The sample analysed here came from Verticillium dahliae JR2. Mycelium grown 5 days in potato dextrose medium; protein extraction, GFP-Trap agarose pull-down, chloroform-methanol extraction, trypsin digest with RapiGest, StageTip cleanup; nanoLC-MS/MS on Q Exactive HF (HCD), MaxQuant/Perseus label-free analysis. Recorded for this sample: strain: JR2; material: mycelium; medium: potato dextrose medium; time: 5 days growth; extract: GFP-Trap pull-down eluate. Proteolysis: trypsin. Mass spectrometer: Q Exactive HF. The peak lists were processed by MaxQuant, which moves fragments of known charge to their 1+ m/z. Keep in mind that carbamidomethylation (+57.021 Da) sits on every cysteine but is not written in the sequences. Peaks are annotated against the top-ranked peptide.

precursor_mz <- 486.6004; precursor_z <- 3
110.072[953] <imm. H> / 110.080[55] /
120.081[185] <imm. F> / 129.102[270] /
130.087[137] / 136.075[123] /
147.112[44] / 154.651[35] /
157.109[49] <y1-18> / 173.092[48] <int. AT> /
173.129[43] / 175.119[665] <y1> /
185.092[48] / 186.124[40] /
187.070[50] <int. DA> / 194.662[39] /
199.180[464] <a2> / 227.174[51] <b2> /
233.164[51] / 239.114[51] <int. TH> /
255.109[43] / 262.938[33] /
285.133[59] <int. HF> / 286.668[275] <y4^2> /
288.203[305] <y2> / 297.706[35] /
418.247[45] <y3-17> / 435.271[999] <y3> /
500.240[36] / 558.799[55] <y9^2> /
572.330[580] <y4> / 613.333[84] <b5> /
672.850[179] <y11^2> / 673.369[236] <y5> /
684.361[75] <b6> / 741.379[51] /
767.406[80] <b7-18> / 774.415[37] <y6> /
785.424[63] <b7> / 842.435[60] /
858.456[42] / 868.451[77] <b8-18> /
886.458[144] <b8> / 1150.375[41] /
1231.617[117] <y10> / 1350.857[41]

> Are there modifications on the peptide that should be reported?
No, nothing to report.

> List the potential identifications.
IIDRDATTHFLR
Reliability: high

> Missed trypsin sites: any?
1 skipped, after R4.

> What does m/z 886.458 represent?
At m/z 886.458: b8, corresponding to the first 8 residues (IIDRDATT), charge 1+.